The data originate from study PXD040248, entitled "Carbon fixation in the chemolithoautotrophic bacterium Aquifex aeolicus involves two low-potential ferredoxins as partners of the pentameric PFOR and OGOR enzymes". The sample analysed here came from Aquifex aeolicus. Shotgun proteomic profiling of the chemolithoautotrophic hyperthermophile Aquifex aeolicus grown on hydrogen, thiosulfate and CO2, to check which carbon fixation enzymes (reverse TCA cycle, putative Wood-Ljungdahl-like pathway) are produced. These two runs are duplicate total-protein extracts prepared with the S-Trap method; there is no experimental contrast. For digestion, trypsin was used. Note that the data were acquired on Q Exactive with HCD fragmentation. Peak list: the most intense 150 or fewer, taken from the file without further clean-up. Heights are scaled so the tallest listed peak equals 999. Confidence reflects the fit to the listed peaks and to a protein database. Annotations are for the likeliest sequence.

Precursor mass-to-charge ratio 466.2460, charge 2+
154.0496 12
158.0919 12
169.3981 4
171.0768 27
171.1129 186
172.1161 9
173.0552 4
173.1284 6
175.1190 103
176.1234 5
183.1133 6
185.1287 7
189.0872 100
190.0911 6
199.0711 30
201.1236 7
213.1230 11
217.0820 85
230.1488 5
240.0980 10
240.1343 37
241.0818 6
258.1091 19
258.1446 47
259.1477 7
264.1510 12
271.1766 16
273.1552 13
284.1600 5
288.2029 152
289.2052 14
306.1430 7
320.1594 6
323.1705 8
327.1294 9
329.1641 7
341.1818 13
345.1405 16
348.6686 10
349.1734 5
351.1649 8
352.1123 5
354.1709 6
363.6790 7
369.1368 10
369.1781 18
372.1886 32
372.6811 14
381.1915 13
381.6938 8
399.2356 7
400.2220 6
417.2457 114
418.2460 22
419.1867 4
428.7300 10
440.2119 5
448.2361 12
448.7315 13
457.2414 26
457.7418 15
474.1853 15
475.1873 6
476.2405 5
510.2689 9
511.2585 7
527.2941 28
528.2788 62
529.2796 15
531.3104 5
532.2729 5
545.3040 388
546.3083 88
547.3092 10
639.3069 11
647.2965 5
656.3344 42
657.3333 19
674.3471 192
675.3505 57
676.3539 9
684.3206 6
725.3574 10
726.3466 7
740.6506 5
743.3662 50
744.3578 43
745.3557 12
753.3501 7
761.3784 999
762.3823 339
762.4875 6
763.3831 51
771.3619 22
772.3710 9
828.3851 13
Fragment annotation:
  175.1190 y1 +R
  288.2029 y2 +L
  417.2457 y3 +E
  545.3040 y4 +Q
  273.1552 y4^2
  674.3471 y5 +E
  761.3784 y6 +S
  381.1915 y6^2
  171.1129 b2 +GL
  258.1446 b3 +S
  158.0919 y1-NH3
  271.1766 y2-NH3
  399.2356 y3-H2O
  400.2220 y3-NH3
  527.2941 y4-H2O
  528.2788 y4-NH3
  264.1510 y4-H2O^2
  656.3344 y5-H2O
  329.1641 y5-NH3^2
  743.3662 y6-H2O
  744.3578 y6-NH3
  372.1886 y6-H2O^2
  372.6811 y6-NH3^2
  428.7300 y7-H2O^2
  240.1343 b3-H2O
  369.1781 b4-H2O
  230.1488 a3
  457.2414 prec-H2O^2
  173.1284 LS-CO internal
  183.1133 LS-H2O internal
  189.0872 SE-CO internal
  199.0711 SE-H2O internal
  201.1236 LS internal
  217.0820 SE internal
  240.0980 EQ-H2O internal
  258.1091 EQ internal
  327.1294 SEQ-H2O internal
  345.1405 SEQ internal
  474.1853 SEQE internal
  172.1161 b2 13C
  176.1234 y1 13C
  190.0911 SE-CO internal 13C
  259.1477 b3 13C
  289.2052 y2 13C
  381.6938 y6^2 13C
  418.2460 y3 13C
  457.7418 prec-H2O^2 13C
  475.1873 SEQE internal 13C
  529.2796 y4-NH3 13C
  546.3083 y4 13C
  547.3092 y4 13C2
  657.3333 y5-H2O 13C
  675.3505 y5 13C
  676.3539 y5 13C2
  745.3557 y6-NH3 13C
  762.3823 y6 13C
  763.3831 y6 13C2
Shortlist:
- GLSEQELR [firm, 99%]
Mods: none | Formula: C38H66N12O15 | Calculated mass: 930.4771 Da | Error: +0.4 ppm | Cleavages seen: 6 of 7 | Protein match: Cytochrome c552 (cycB1, O66981) | Position in protein: 149-156 | Protein's organism: Aquifex aeolicus | Observed mass: 930.477 Da